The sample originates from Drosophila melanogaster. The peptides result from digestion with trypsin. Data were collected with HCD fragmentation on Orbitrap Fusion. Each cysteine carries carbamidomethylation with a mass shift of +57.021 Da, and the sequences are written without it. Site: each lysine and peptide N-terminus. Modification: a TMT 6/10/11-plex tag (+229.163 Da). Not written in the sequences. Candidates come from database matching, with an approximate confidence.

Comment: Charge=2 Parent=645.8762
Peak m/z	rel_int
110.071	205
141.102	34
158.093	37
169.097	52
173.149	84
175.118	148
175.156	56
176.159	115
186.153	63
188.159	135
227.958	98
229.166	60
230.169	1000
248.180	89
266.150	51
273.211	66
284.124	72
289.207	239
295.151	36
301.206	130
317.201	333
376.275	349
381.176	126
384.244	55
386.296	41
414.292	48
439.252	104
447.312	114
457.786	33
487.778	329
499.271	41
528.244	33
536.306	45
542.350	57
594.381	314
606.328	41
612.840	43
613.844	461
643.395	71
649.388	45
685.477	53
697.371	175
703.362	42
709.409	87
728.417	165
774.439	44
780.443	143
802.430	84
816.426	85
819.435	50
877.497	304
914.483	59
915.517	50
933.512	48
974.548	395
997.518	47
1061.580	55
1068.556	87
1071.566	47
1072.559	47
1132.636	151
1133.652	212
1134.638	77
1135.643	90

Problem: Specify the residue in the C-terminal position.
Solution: The residue is lysine (K).

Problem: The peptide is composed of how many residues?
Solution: It has 8 residues.

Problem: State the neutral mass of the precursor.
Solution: 1289.738 Da, obtained as 2 × (m/z − 1.00728).

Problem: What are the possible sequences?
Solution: SPPADFAK 99%

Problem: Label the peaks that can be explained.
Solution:
y1	376.275
y2	447.312
y3	594.381
y4	709.409
y5	780.443
y6	877.497
y6^2+	439.252
y7	974.548
y7^2+	487.778
b1	317.201
b5	697.371
a1	289.207
int PPA	266.150
int PAD	284.124
int PPAD	381.176
int PPADF	528.244
tag ion	230.169

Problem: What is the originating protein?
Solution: Importin subunit alpha (Kap-alpha1, O76521), residues 255 to 262.

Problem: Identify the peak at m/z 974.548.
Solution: Assignment for m/z 974.548: y7, i.e. the last 7 residues (PPADFAK), charge 1+.

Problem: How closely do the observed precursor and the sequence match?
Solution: The calculated m/z equals 645.8765; accordingly, the error equals -0.5 ppm.

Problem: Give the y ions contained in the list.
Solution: y1, y2, y3, y4, y5, y6 and y7.